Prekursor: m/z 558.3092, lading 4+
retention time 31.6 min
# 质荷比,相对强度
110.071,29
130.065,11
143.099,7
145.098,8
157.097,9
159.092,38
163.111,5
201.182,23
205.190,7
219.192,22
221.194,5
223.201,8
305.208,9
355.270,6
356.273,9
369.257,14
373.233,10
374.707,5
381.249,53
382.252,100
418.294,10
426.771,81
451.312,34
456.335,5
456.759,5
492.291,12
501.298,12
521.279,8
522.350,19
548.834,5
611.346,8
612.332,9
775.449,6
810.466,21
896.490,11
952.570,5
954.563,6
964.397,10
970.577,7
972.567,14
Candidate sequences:
#1 [+304.2054]-LVEEHEISLQHC[+57.0215]K[+304.2054] 0.99
Modified residues: an iTRAQ 8-plex tag on the N-terminus, carbamidomethylation on C12 and an iTRAQ 8-plex tag on K13; Mass error: +1.8 ppm; Matched intensity: 17%; Bonds covered: 7 of 12; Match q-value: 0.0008; Residues whose order the peaks leave open: V2-E4, I7-Q10
Peak annotations: 110.071 [imm(H)]; 374.707 [y3++]; 418.294 [b1]; 451.312 [y1]; 456.759 [b5++]; 521.279 [b6++]; 611.346 [y2]; 612.332 [b8-H2O++]; 775.449 [b4]

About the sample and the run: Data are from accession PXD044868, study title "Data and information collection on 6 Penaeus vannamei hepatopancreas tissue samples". The sample under study is from Penaeus vannamei. Conditions of this sample: material: hepatopancreas; treatment: white spot syndrome virus infection; time: 12 h post infection. Protease: trypsin. Recorded on Q Exactive HF.